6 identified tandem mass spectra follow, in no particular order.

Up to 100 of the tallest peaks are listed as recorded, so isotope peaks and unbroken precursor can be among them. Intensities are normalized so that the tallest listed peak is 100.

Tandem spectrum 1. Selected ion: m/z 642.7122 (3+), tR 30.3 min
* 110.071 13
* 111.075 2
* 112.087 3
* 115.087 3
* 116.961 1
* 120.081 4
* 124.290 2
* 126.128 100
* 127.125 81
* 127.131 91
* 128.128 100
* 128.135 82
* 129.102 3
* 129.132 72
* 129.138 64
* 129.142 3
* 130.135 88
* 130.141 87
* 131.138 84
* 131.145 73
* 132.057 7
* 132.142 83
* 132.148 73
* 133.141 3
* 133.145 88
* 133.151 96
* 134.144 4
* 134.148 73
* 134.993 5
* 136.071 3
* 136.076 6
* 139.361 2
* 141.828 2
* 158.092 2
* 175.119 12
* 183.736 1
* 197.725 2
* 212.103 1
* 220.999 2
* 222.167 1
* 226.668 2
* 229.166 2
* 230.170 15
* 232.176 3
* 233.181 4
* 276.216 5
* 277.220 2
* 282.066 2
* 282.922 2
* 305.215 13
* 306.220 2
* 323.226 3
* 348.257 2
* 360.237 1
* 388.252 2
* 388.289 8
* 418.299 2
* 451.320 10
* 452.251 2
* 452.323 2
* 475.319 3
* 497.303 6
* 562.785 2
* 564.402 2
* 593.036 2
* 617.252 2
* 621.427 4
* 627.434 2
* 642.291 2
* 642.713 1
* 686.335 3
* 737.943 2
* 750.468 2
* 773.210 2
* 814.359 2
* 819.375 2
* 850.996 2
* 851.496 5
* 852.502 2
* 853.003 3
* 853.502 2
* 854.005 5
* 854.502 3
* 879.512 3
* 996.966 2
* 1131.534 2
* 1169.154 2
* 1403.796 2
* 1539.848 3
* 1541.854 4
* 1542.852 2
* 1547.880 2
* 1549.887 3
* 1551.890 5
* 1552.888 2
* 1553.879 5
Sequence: [+304.2071]-M[+15.9949]YK[+304.2071]EEGLK[+304.2071]
Estimated confidence: 0.90
Alternatives: nothing close
Mods: a TMTpro tag on the N-terminus, oxidation on M1, a TMTpro tag on K3 and a TMTpro tag on K8 | Calculated monoisotopic mass: 1925.1114 Da | Precursor mass error: +1.8 ppm
Peak labels:
y1: 451.320
y2: 564.402
y3: 621.427
y4: 750.468
y5: 879.512
y7(2+): 737.943
b1: 452.251
precursor(3+): 642.713
Imm-Y: 136.076
tag ion: 305.215
reporter ion: 126.128
reporter ion: 127.125
reporter ion: 127.131
reporter ion: 128.128
reporter ion: 128.135
reporter ion: 129.132
reporter ion: 129.138
reporter ion: 129.142
reporter ion: 130.135
reporter ion: 130.141
reporter ion: 131.138
reporter ion: 131.145
reporter ion: 132.142
reporter ion: 132.148
reporter ion: 133.141
reporter ion: 133.145
reporter ion: 133.151
reporter ion: 134.144
reporter ion: 134.148
tag ion isotope: 306.220
y1 isotope: 452.323

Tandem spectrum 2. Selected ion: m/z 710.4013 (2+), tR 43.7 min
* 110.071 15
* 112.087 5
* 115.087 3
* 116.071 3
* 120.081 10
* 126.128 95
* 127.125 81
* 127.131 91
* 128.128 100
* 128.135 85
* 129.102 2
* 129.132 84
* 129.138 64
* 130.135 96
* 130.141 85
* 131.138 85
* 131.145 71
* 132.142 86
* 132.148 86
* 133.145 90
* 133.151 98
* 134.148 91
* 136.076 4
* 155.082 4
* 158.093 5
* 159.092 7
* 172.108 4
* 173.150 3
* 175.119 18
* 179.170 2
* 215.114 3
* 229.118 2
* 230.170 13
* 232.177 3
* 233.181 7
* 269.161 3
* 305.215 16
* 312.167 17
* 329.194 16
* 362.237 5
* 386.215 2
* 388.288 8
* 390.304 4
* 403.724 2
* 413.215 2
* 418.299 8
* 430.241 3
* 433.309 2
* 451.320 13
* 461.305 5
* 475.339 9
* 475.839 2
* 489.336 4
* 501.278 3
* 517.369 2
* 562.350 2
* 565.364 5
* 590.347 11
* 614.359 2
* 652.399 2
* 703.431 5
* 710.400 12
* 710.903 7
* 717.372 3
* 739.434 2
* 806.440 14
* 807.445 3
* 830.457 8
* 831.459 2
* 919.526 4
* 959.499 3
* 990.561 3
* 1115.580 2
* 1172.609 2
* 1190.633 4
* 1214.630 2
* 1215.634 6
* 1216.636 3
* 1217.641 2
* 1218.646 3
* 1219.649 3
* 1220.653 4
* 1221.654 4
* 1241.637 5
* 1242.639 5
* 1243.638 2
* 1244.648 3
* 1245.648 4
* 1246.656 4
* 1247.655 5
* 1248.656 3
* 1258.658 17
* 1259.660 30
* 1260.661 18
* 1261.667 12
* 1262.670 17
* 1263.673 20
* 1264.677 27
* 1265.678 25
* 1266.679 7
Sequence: [+304.2071]-GVEICIATPGR
Estimated confidence: 0.99
Alternatives: nothing close
Mods: a TMTpro tag on the N-terminus | Calculated monoisotopic mass: 1418.7876 Da | Precursor mass error: +0.3 ppm
Peak labels:
y1: 175.119
y3: 329.194
y4: 430.241
y5: 501.278
y6: 614.359
y7: 717.372
y8: 830.457
y9: 959.499
b1: 362.237
b2: 461.305
b3: 590.347
b4: 703.431
b5: 806.440
b6: 919.526
b7: 990.561
y1-NH3: 158.093
y2-NH3: 215.114
y3-NH3: 312.167
y4-NH3: 413.215
a2: 433.309
a3: 562.350
precursor(2+): 710.400
Imm-R-NH3: 112.087
tag ion: 305.215
reporter ion: 126.128
reporter ion: 127.125
reporter ion: 127.131
reporter ion: 128.128
reporter ion: 128.135
reporter ion: 129.132
reporter ion: 129.138
reporter ion: 130.135
reporter ion: 130.141
reporter ion: 131.138
reporter ion: 131.145
reporter ion: 132.142
reporter ion: 132.148
reporter ion: 133.145
reporter ion: 133.151
reporter ion: 134.148
precursor(2+) isotope: 710.903
b5 isotope: 807.445
y8 isotope: 831.459

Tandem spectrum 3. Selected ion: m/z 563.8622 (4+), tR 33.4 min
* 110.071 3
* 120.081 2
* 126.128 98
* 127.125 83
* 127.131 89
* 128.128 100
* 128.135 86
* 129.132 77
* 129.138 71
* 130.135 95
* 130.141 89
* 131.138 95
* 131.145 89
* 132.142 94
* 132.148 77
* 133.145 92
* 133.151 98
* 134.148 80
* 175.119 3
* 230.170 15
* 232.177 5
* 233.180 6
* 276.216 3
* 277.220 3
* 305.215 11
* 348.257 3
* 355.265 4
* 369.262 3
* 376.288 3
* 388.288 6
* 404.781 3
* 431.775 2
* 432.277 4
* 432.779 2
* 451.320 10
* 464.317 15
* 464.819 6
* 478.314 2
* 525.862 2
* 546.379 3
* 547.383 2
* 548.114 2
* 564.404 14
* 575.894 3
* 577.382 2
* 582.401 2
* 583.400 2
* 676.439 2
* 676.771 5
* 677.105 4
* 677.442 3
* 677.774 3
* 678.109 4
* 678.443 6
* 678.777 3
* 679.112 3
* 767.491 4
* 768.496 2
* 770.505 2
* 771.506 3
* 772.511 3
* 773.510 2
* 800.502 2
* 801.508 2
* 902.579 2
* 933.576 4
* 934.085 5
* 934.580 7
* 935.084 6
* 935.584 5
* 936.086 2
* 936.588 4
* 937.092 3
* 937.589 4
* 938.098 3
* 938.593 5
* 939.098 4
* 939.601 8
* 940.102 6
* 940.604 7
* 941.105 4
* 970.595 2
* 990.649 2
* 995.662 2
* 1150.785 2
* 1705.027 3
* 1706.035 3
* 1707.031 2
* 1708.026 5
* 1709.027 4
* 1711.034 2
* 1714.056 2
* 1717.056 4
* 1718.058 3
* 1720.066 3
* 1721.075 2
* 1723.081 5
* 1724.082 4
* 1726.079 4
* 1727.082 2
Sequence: [+304.2071]-K[+304.2071]AFM[+15.9949]GPLK[+304.2071]K[+304.2071]
Estimated confidence: 0.90
Alternatives: nothing close
Mods: a TMTpro tag on the N-terminus, a TMTpro tag on K1, oxidation on M4, a TMTpro tag on K8 and a TMTpro tag on K9 | Calculated monoisotopic mass: 2251.4233 Da | Precursor mass error: -1.6 ppm
Peak labels:
y1: 451.320
y5: 1150.785
y5(2+): 575.894
b1(2+): 369.262
b2(2+): 404.781
b3(2+): 478.314
b3-NH3: 938.593
Imm-F: 120.081
tag ion: 305.215
reporter ion: 126.128
reporter ion: 127.125
reporter ion: 127.131
reporter ion: 128.128
reporter ion: 128.135
reporter ion: 129.132
reporter ion: 129.138
reporter ion: 130.135
reporter ion: 130.141
reporter ion: 131.138
reporter ion: 131.145
reporter ion: 132.142
reporter ion: 132.148
reporter ion: 133.145
reporter ion: 133.151
reporter ion: 134.148

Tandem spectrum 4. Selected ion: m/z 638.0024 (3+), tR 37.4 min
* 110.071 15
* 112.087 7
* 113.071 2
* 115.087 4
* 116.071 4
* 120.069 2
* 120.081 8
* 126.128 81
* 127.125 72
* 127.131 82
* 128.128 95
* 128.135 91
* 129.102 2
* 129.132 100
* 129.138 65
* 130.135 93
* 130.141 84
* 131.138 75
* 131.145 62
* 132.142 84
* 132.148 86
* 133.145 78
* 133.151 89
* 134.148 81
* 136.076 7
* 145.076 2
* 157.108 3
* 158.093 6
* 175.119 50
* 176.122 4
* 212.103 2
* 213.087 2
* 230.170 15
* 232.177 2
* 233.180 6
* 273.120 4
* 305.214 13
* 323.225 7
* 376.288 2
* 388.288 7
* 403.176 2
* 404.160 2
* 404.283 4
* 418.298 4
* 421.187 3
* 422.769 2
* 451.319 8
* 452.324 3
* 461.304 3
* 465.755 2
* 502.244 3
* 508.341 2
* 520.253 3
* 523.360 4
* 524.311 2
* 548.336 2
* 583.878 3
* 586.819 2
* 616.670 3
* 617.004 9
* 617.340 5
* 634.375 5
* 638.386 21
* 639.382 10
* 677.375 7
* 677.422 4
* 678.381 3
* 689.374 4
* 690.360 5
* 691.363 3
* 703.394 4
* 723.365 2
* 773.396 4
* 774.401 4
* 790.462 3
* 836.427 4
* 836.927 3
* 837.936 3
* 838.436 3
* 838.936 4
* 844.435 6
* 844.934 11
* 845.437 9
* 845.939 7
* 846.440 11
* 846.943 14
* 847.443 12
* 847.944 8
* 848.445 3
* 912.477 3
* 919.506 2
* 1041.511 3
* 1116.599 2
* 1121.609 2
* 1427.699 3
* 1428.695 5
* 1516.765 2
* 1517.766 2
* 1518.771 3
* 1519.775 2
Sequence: [+304.2071]-VGSEIERM[+15.9949]GLVMDR
Estimated confidence: 0.99
Alternatives: nothing close
Mods: a TMTpro tag on the N-terminus and oxidation on M8 | Calculated monoisotopic mass: 1910.9879 Da | Precursor mass error: -1.3 ppm
Peak labels:
y1: 175.119
y3: 421.187
y4: 520.253
y6: 690.360
b1: 404.283
b2: 461.304
b3: 548.336
b4: 677.375
b5: 790.462
b6: 919.506
y1-H2O: 157.108
y1-NH3: 158.093
y2-NH3: 273.120
y3-H2O: 403.176
y3-NH3: 404.160
y4-H2O: 502.244
y7-CH4SO: 773.396
a1: 376.288
precursor-CH4SO(3+): 616.670
Imm-R-NH3: 112.087
tag ion: 305.214
reporter ion: 126.128
reporter ion: 127.125
reporter ion: 127.131
reporter ion: 128.128
reporter ion: 128.135
reporter ion: 129.132
reporter ion: 129.138
reporter ion: 130.135
reporter ion: 130.141
reporter ion: 131.138
reporter ion: 131.145
reporter ion: 132.142
reporter ion: 132.148
reporter ion: 133.145
reporter ion: 133.151
reporter ion: 134.148
y1 isotope: 176.122
b4 isotope: 678.381
y6 isotope: 691.363
y7-CH4SO isotope: 774.401

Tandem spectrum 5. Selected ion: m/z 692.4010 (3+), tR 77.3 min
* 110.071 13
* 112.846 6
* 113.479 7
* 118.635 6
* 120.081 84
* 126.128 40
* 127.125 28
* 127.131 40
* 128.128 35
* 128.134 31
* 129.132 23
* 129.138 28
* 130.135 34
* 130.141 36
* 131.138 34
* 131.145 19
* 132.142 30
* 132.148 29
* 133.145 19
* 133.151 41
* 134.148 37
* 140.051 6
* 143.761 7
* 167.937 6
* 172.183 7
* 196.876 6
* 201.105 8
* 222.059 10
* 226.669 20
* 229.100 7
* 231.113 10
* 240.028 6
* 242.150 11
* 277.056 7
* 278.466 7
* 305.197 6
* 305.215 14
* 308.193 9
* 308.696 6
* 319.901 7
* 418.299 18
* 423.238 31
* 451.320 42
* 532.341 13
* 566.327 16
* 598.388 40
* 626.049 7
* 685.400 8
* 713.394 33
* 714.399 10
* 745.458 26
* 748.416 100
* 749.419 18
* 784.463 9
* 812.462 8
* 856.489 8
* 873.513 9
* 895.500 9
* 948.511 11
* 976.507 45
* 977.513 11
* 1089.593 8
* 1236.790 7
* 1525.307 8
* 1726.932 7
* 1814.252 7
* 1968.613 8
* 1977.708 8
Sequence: [+304.2071]-LNTDPMLLQFFK[+304.2071]
Estimated confidence: 0.99
Alternatives: nothing close
Mods: a TMTpro tag on the N-terminus and a TMTpro tag on K12 | Calculated monoisotopic mass: 2074.1782 Da | Precursor mass error: +1.4 ppm
Peak labels:
y1: 451.320
y2: 598.388
y3: 745.458
y4: 873.513
b1: 418.299
b2: 532.341
b4: 748.416
b6: 976.507
b7: 1089.593
y4-NH3: 856.489
y9-NH3(2+): 713.394
a6: 948.511
internal PM-CO: 201.105
internal PM: 229.100
internal LQ: 242.150
Imm-F: 120.081
tag ion: 305.215
reporter ion: 126.128
reporter ion: 127.125
reporter ion: 127.131
reporter ion: 128.128
reporter ion: 128.134
reporter ion: 129.132
reporter ion: 129.138
reporter ion: 130.135
reporter ion: 130.141
reporter ion: 131.138
reporter ion: 131.145
reporter ion: 132.142
reporter ion: 132.148
reporter ion: 133.145
reporter ion: 133.151
reporter ion: 134.148
b4 isotope: 749.419
b6 isotope: 977.513

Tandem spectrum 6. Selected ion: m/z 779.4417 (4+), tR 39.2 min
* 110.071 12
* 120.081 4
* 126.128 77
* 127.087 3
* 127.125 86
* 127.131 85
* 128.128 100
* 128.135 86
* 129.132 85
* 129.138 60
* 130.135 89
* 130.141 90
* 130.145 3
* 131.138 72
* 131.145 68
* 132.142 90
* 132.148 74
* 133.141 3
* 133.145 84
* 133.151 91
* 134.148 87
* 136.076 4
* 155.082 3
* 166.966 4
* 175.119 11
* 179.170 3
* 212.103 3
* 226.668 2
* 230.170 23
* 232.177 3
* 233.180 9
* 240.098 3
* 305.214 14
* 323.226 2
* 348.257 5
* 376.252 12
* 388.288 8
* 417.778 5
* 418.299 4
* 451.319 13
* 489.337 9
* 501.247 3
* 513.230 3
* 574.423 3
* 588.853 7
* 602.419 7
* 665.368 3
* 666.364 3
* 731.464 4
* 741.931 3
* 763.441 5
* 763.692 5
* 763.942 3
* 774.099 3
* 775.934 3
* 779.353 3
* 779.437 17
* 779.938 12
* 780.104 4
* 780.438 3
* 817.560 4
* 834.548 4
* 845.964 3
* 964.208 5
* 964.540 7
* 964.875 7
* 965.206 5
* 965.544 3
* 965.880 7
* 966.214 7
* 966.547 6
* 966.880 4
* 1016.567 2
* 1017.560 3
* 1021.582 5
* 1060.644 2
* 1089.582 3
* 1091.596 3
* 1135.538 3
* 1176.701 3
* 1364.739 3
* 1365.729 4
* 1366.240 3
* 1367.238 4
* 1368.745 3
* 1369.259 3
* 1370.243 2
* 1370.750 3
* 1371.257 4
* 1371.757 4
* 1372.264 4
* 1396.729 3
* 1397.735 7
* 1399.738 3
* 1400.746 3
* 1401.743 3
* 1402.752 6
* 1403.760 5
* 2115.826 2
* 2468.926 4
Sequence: [+304.2071]-ALIEM[+15.9949]EK[+304.2071]QQQDQVDRNIK[+304.2071]
Estimated confidence: 0.90
Alternatives: nothing close
Mods: a TMTpro tag on the N-terminus, oxidation on M5, a TMTpro tag on K7 and a TMTpro tag on K18 | Calculated monoisotopic mass: 3113.7325 Da | Precursor mass error: +1.7 ppm
Peak labels:
y1: 451.319
y4: 834.548
y4(2+): 417.778
y7: 1176.701
y7(2+): 588.853
y17(2+): 1370.243
b1: 376.252
b2: 489.337
b3: 602.419
b4: 731.464
y9-NH3: 1402.752
b8-NH3(2+): 775.934
a1: 348.257
a3: 574.423
precursor-CH4SO(4+): 763.441
precursor(4+): 779.437
tag ion: 305.214
reporter ion: 126.128
reporter ion: 127.125
reporter ion: 127.131
reporter ion: 128.128
reporter ion: 128.135
reporter ion: 129.132
reporter ion: 129.138
reporter ion: 130.135
reporter ion: 130.141
reporter ion: 130.145
reporter ion: 131.138
reporter ion: 131.145
reporter ion: 132.142
reporter ion: 132.148
reporter ion: 133.141
reporter ion: 133.145
reporter ion: 133.151
reporter ion: 134.148
precursor-CH4SO(4+) isotope: 763.692
precursor-CH4SO(4+) 2nd isotope: 763.942
y17(2+) isotope: 1370.750
y17(2+) 2nd isotope: 1371.257
y17(2+) 3rd isotope: 1371.757
y9-NH3 isotope: 1403.760

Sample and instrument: The origin of the sample is Homo sapiens. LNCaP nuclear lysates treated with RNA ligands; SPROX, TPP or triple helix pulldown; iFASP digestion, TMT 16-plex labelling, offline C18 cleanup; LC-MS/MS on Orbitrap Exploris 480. Experimental condition: strain: LNCaP; material: nuclear lysate. Proteins were cut into peptides with trypsin. The fragmentation method was HCD, and the measurements were made on Orbitrap Exploris 480.